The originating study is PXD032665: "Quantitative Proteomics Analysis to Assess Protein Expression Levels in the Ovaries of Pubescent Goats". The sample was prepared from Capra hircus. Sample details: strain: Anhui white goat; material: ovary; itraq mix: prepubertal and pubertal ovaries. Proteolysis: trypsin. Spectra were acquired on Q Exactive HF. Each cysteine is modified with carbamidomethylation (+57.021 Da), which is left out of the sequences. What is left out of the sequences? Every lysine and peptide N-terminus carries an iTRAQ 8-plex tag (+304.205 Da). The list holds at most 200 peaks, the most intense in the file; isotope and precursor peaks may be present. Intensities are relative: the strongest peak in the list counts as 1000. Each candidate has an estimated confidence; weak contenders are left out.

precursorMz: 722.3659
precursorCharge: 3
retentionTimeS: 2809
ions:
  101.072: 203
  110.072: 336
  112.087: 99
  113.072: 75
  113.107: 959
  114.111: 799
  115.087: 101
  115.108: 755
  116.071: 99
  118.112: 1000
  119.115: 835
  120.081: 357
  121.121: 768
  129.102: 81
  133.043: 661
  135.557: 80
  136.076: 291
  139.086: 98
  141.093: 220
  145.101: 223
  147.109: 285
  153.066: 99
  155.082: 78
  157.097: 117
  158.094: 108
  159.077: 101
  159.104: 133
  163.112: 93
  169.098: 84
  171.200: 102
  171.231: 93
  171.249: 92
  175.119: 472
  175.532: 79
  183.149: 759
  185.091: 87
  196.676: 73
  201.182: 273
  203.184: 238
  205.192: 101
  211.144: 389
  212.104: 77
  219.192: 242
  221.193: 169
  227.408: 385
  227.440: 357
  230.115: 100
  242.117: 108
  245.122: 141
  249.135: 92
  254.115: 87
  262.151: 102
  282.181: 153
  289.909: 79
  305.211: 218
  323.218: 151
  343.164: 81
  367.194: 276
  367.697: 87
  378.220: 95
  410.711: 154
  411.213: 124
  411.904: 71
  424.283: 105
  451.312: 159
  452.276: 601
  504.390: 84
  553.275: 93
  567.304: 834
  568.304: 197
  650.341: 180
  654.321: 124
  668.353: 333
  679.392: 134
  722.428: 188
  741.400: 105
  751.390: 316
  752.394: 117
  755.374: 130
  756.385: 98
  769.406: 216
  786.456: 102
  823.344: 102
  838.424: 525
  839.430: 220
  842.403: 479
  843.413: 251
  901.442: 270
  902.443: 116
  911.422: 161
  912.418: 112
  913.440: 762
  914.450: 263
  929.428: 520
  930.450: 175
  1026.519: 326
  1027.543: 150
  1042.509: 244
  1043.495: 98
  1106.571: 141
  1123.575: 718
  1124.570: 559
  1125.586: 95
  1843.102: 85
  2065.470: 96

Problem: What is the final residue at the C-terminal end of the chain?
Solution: R (arginine).

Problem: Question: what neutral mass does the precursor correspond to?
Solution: 2164.076 Da, found by subtracting 1.00728 from the m/z and multiplying the difference by 3.

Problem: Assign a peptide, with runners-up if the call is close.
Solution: FDTTCLPLASTTQYSR
Confidence: 99%

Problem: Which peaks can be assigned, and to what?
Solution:
118.112  reporter
113.107  reporter
119.115  reporter
567.304  b2
114.111  reporter
121.121  reporter
913.440  y8
183.149  internal LP-CO
115.108  reporter
1123.575  y10
133.043  C(cam) immonium
452.276  b1
1124.570  y10+i
929.428  b5
842.403  y7
175.119  y1
211.144  internal LP
668.353  b3
1026.519  y9
751.390  b4-H2O
136.076  Y immonium
901.442  a5
914.450  y8+i
843.413  y7+i
1042.509  b6
305.211  whole tag
769.406  b4
101.072  Q immonium
568.304  b2+i
650.341  b3-H2O
911.422  b5-H2O
282.181  internal PLA
245.122  y2-NH3
755.374  y6
654.321  y5
752.394  b4-H2O+i
902.443  a5+i
912.418  b5-H2O+i
158.094  y1-NH3
424.283  a1
262.151  y2
159.077  internal AS
230.115  internal TQ
112.087  R-NH3 immonium
553.275  y4
212.104  internal TQ-H2O

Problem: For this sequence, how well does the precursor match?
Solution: The mass error is -0.9 ppm, as the calculated m/z is 722.3665.

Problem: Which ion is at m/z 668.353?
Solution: You are looking at b3 at m/z 668.353, which corresponds to the first 3 residues (FDT), charge 1+.

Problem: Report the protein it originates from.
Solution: Dysferlin (A0A8C2S3A3), residues 644 to 659; number of other genes with the same peptide: 4.